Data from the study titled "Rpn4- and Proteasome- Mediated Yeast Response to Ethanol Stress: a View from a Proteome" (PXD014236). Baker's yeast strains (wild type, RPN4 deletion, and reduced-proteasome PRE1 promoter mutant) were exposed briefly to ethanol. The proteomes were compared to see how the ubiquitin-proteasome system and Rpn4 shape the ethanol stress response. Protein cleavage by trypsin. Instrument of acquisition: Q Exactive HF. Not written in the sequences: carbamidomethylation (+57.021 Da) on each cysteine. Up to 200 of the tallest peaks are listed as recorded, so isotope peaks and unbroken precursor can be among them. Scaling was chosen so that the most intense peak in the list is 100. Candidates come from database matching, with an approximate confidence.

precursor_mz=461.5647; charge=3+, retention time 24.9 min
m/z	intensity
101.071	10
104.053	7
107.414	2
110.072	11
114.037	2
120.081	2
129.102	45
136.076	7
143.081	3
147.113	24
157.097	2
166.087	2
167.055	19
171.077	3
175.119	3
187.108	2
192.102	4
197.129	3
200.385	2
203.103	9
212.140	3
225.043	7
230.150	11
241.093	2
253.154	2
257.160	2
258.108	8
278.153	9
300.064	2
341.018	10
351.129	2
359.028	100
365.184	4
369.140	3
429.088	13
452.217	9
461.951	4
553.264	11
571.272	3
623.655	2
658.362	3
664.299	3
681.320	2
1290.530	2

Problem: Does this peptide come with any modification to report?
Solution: No, there is none to report.

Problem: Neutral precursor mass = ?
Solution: 1381.672 Da, calculated as (m/z − 1.00728) × 3.

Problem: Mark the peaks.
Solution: 101.071 [immonium Q], 104.053 [immonium M], 129.102 [y1-H2O], 147.113 [y1], 157.097 [b3-H2O 2+], 212.140 [b2-H2O], 230.150 [b2], 278.153 [y2], 365.184 [y3], 452.217 [y4], 553.264 [y5], 571.272 [b5-H2O], 664.299 [y6-NH3], 681.320 [y6]

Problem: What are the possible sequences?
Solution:
* TKTEELQTSSMK (0.99)

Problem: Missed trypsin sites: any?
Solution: 1 skipped, after K2.

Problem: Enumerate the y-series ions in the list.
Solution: y1, y2, y3, y4, y5 and y6.

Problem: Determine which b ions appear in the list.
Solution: b2.

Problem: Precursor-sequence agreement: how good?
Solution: m/z calculated: 461.5659. Resulting error: -2.6 ppm.